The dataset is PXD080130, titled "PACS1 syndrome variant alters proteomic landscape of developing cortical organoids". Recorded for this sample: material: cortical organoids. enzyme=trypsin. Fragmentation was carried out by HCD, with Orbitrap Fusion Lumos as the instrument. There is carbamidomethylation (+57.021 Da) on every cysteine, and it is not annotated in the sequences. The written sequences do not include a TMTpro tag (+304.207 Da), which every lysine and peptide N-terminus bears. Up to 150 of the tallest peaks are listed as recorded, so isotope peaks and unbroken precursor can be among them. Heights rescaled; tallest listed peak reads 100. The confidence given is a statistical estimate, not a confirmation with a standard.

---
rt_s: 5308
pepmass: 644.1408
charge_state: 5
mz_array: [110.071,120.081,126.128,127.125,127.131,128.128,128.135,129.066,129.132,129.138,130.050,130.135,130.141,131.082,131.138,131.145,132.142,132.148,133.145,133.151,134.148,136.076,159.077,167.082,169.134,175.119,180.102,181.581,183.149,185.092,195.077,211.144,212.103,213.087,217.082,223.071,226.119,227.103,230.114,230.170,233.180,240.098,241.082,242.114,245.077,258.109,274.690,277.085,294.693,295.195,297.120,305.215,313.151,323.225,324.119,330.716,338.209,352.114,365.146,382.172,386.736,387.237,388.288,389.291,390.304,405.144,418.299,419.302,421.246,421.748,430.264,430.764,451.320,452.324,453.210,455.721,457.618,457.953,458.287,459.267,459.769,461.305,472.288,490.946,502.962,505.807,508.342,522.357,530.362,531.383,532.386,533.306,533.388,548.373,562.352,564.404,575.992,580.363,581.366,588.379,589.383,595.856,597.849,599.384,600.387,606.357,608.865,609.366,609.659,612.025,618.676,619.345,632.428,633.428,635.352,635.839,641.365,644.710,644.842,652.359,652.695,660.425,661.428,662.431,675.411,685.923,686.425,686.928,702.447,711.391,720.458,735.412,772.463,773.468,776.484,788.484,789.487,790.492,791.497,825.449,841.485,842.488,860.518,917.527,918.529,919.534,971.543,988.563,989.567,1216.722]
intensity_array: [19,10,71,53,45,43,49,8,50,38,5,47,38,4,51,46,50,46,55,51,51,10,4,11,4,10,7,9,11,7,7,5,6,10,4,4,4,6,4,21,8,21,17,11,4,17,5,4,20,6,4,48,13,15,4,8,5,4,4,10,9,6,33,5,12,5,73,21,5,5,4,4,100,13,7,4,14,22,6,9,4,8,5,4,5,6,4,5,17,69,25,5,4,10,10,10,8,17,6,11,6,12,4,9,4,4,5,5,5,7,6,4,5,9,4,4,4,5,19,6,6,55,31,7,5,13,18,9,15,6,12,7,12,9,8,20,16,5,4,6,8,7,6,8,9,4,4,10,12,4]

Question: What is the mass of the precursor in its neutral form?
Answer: 3215.668 Da, i.e. (m/z − 1.00728) × 5.

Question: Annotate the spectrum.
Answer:
110.07	imm H
126.13	tag reporter
127.13	tag reporter
127.13	tag reporter
128.13	tag reporter
128.14	tag reporter
129.13	tag reporter
129.14	tag reporter
130.14	tag reporter
130.14	tag reporter
131.14	tag reporter
131.15	tag reporter
132.14	tag reporter
132.15	tag reporter
133.15	tag reporter
133.15	tag reporter
134.15	tag reporter
294.69	y2(2+)
295.20	y2(2+) 13C
305.22	intact tag
338.21	y3(2+)
386.74	y4(2+)
387.24	y4(2+) 13C
390.30	a1
405.14	int M[Oxidation]EQ
418.30	b1
419.30	b1 13C
421.25	y5-98(2+)
421.75	y5-98(2+) 13C
451.32	y1
452.32	y1 13C
531.38	b2
532.39	b2 13C
533.39	b2 13C2
588.38	y2
589.38	y2 13C
632.43	a3
660.43	b3
661.43	b3 13C
662.43	b3 13C2
675.41	y3
685.92	y7-98(2+)
686.43	y7-98(2+) 13C
686.93	y7-98(2+) 13C2
772.46	y4
773.47	y4 13C
788.48	b4
789.49	b4 13C
790.49	b4 13C2
791.50	b4 13C3
841.49	y5-98
842.49	y5-98 13C
917.53	b5
918.53	b5 13C
919.53	b5 13C2
971.54	b6-17
988.56	b6

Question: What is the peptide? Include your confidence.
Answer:
* LLEQEALM[Oxidation]EQQDPKS[Phospho]PSHK [99%]